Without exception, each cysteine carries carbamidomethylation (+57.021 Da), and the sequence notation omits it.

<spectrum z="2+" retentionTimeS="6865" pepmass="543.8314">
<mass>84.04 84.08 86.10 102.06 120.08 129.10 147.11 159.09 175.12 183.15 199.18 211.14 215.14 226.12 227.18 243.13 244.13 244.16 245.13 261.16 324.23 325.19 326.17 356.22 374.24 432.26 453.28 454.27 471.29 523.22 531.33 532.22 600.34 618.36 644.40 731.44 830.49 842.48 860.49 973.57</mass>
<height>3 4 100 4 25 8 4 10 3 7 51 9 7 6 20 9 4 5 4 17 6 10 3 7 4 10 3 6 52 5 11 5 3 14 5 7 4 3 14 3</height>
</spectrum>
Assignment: LLELFPLNK, 99%
Matched intensity: 84%; Backbone bonds with an ion: 8 of 8; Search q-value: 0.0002; Taxon: Mytilus edulis
Ion assignments:
  84.04 immonium E-H2O
  84.08 immonium K-NH3
  86.10 immonium L/I
  102.06 immonium E
  120.08 immonium F
  129.10 y1-H2O
  147.11 y1
  183.15 internal PL-CO
  199.18 a2
  211.14 internal PL
  215.14 internal LE-CO
  227.18 b2
  243.13 internal LE
  244.13 y2-NH3
  245.13 internal FP
  261.16 y2
  325.19 internal PLN
  356.22 b3
  374.24 y3
  453.28 y4-H2O
  454.27 y4-NH3
  471.29 y4
  618.36 y5
  731.44 y6
  842.48 y7-H2O
  860.49 y7
  973.57 y8

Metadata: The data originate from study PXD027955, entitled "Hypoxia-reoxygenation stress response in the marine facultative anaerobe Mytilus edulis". The sample derives from Mytilus edulis. Sample conditions: material: digestive gland mitochondria; extract: phosphoprotein enrichment; treatment: hypoxia-reoxygenation (10 min anoxia, 15 min reoxygenation). enzyme=trypsin. Spectrometer: Q Exactive.